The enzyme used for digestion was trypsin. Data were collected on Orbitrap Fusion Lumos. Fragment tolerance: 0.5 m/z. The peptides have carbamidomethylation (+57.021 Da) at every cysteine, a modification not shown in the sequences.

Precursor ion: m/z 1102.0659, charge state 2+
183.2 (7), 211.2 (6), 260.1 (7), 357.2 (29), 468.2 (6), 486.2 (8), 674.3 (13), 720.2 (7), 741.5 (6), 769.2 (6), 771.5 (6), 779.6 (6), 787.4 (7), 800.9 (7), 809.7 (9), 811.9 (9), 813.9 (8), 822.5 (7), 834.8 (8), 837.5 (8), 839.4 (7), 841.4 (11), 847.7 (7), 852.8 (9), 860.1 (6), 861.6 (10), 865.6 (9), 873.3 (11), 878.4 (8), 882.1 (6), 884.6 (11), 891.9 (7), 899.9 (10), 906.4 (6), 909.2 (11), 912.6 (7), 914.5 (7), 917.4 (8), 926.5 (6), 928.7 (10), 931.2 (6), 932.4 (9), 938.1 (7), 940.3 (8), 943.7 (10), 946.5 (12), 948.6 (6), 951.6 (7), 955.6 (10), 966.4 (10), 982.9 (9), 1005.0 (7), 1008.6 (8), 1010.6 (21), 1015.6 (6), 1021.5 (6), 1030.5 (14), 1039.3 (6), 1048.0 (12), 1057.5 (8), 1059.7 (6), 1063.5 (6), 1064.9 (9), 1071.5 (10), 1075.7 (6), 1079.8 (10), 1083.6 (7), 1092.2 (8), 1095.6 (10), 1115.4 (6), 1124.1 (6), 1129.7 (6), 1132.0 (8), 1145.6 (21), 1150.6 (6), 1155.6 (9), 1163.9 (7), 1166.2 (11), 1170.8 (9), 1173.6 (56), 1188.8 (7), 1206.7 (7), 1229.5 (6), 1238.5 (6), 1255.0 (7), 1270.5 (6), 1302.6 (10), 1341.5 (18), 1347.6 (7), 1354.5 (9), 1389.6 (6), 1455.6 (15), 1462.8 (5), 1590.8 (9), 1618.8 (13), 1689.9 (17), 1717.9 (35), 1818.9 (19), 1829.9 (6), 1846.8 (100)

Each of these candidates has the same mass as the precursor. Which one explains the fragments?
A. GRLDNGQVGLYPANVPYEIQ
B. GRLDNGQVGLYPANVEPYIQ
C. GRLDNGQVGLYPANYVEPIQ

Option C.

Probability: 99%
Fragment ions: y2 (260.1) | y3 (357.2) | y4-18 (468.2) | y4 (486.2) | b8-18 (822.5) | b10 (1010.6) | y9 (1030.5) | a11 (1145.6) | b11-18 (1155.6) | b11 (1173.6) | b14 (1455.6) | y13 (1462.8) | y14 (1590.8) | b15 (1618.8) | a16 (1689.9) | b16 (1717.9) | a17 (1818.9) | b17-17 (1829.9) | b17 (1846.8)